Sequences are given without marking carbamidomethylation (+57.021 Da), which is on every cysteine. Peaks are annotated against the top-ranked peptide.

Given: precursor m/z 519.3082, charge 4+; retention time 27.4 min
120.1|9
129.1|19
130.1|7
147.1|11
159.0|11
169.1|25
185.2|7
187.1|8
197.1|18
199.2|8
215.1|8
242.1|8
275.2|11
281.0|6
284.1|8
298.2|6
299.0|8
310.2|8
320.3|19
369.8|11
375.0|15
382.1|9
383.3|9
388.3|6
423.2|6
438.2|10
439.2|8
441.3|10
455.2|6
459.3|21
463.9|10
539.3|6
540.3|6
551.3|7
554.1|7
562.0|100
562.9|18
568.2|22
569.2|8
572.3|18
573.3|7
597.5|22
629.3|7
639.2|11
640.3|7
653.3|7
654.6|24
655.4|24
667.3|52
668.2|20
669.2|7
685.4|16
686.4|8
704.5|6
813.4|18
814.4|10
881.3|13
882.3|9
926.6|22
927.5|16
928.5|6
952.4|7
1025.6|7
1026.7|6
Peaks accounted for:
147.1  y1 +K
275.2  y2 +K
388.3  y3 +I
459.3  y4 +A
572.3  y5 +L
685.4  y6 +I
813.4  y7 +Q
926.6  y8 +L
1025.6  y9 +V
562.0  y10++ +P
597.5  y11++ +A
655.4  y12++ +D
704.5  y13++ +V
382.1  b3 +IMH
568.2  b5 +GE
667.3  b6 +V
881.3  b8 +VD
952.4  b9 +A
441.3  y4-H2O or b8++
463.9  y8++ or y13-H2O+++
569.2  b5 isotope
573.3  y5 isotope
668.2  b6 isotope
814.4  y7 isotope
882.3  b8 isotope
927.5  y8 isotope
Leading candidate: IMHGEVVDAPVLQILAIKK
Est. probability: 99%
Error: +0.8 ppm
Intensity explained: 56%
Backbone bonds with an ion: 15 of 18
From protein: Replication protein A 70 kDa DNA-binding subunit (RPA1, Q24492)
Position in protein: 14-32
Species: Drosophila melanogaster
Precursor neutral mass: 2073.204 Da

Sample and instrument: Species in the dataset: Drosophila melanogaster and Homo sapiens. Conditions of this sample: strain: S2. Peptides were generated by digestion with trypsin. Spectra were acquired on Orbitrap Fusion. Low-resolution MS/MS; allow 0.5 m/z on fragment masses.